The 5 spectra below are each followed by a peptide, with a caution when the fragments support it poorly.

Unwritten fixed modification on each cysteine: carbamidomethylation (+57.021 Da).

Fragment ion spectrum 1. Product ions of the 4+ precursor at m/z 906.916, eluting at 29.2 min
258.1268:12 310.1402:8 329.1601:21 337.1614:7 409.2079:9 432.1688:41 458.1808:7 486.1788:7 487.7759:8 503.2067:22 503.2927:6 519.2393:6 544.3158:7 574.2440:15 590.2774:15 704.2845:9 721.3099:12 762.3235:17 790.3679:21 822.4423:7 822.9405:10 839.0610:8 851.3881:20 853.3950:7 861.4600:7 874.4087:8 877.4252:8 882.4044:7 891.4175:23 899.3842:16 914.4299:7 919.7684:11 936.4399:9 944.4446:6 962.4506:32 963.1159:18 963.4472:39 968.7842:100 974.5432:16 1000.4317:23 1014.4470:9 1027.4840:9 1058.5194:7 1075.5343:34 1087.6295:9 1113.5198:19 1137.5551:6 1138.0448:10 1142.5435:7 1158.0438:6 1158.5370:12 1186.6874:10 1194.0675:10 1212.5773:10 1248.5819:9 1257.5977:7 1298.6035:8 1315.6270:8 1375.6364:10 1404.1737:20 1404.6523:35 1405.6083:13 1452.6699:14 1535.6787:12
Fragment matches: 310.1402 internal PPD, 329.1601 internal WAA, 409.2079 internal PPDV, 432.1688 b3, 486.1788 b4-17, 503.2067 b4, 519.2393 y4, 574.2440 b5, 590.2774 y5, 704.2845 b6-17, 721.3099 b6, 762.3235 y7, 899.3842 y8, 936.4399 y25^3, 968.7842 y26^3, 1000.4317 y9, 1027.4840 y17^2, 1113.5198 y10, 1212.5773 y11, 1248.5819 y22^2, 1375.6364 y12, 1452.6699 y26^2, 1535.6787 y13
Suggested sequence: NMWAAFPPDVGGNVDYKNICYVITHGDAKDQE, probability 99%
PTMs: only the fixed ones
Taxon: Homo sapiens
Precursor neutral mass: 3623.635 Da

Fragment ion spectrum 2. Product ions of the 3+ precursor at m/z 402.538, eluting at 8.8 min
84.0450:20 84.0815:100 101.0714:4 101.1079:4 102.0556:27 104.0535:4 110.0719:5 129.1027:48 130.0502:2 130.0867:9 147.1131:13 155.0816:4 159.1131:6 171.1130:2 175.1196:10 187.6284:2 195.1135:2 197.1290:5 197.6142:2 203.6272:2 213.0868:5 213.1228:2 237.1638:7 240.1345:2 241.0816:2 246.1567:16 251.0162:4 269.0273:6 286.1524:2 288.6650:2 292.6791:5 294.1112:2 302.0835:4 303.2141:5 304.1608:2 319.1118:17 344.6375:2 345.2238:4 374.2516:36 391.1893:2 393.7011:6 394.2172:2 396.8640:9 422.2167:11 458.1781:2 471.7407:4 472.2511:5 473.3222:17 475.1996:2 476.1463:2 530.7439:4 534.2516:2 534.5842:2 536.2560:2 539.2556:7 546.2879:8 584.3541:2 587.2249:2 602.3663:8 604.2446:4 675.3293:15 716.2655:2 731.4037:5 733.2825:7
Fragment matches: nothing assigned
Suggested sequence: not identified
Precursor neutral mass: 1204.592 Da

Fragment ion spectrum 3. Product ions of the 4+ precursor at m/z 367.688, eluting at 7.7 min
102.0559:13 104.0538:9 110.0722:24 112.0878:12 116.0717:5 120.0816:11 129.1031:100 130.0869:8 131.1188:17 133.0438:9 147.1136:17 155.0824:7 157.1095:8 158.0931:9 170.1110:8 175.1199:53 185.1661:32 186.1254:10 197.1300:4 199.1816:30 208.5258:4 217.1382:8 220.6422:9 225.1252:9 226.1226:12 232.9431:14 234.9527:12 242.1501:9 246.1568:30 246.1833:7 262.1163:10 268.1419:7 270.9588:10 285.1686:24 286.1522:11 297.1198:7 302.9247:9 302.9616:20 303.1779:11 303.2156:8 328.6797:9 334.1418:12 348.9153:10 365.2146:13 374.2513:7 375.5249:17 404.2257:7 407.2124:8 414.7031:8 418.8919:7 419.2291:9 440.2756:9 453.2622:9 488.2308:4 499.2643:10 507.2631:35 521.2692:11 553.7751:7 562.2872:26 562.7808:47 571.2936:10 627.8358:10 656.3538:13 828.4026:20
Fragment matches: nothing assigned
Suggested sequence: no peptide assigned
Precursor neutral mass: 1466.723 Da

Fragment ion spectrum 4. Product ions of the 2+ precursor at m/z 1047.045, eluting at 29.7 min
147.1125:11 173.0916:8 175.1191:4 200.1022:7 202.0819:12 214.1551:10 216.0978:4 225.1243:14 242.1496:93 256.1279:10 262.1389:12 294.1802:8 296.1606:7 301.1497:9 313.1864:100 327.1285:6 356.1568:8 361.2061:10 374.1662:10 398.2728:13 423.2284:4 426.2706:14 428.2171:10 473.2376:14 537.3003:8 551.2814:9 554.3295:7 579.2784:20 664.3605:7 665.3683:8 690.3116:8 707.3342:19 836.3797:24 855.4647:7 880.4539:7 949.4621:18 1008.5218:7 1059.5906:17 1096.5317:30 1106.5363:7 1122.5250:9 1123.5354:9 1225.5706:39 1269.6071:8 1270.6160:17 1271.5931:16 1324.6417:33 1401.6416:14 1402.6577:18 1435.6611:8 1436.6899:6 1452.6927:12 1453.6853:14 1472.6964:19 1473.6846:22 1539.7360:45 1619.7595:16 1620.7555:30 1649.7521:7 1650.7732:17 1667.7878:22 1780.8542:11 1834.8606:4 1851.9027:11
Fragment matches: nothing assigned
Suggested sequence: not identified
Precursor neutral mass: 2092.075 Da

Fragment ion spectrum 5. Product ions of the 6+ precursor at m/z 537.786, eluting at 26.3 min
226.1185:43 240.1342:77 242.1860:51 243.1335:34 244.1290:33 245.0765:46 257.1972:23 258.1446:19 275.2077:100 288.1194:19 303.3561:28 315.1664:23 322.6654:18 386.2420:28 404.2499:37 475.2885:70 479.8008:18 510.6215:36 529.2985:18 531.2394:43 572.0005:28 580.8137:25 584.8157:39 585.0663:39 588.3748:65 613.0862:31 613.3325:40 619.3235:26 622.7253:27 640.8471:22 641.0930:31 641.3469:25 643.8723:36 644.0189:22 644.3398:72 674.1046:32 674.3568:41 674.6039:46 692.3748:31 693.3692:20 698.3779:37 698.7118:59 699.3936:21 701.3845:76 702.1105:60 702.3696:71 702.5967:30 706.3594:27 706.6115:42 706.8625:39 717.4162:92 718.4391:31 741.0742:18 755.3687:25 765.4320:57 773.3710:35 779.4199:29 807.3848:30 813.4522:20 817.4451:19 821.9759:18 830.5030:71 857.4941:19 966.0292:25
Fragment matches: nothing assigned
Suggested sequence: unassigned
Precursor neutral mass: 3220.672 Da

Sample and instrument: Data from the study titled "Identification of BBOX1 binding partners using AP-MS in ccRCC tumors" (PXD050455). Species: Homo sapiens. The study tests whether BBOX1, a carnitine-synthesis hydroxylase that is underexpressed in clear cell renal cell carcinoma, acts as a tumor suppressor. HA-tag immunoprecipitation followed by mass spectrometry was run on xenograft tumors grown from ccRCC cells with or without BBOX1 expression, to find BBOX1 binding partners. Recorded for this sample: material: cell-derived xenograft tumor; extract: HA-agarose immunoprecipitate, tryptic digest. Enzyme used for proteolysis: trypsin. Instrument: Q Exactive HF, HCD.